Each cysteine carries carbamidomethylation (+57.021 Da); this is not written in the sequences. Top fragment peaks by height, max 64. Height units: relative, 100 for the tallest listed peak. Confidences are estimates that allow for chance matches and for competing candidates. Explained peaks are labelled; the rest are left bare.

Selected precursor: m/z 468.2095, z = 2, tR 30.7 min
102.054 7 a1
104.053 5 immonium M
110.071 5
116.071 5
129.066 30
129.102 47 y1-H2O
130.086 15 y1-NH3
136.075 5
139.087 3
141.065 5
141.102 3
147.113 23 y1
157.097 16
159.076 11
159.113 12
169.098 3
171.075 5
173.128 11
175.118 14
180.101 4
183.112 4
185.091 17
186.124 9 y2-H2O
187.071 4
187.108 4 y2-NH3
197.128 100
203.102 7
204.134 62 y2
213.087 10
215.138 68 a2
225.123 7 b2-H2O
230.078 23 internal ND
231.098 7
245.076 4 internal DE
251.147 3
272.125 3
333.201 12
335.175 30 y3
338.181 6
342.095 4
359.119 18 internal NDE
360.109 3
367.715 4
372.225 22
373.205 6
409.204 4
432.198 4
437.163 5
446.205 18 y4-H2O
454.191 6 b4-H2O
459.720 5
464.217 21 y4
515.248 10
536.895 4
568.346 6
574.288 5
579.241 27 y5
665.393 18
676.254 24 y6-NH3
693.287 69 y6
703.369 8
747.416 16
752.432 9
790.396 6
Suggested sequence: EINDEMGK
Confidence: 99%
Molecular formula: C37H62N10O16S | Monoisotopic mass: 934.4066 Da | Precursor mass error: -2.3 ppm | Bonds covered: 6 of 7 | Observed mass: 934.404 Da

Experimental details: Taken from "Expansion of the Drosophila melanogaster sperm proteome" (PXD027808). Sample species: Drosophila melanogaster. The sample: strain: w1118; material: sperm from seminal vesicles; time: 7 days old; medium: cornmeal medium. Protease: trypsin. Spectrometer: Q Exactive.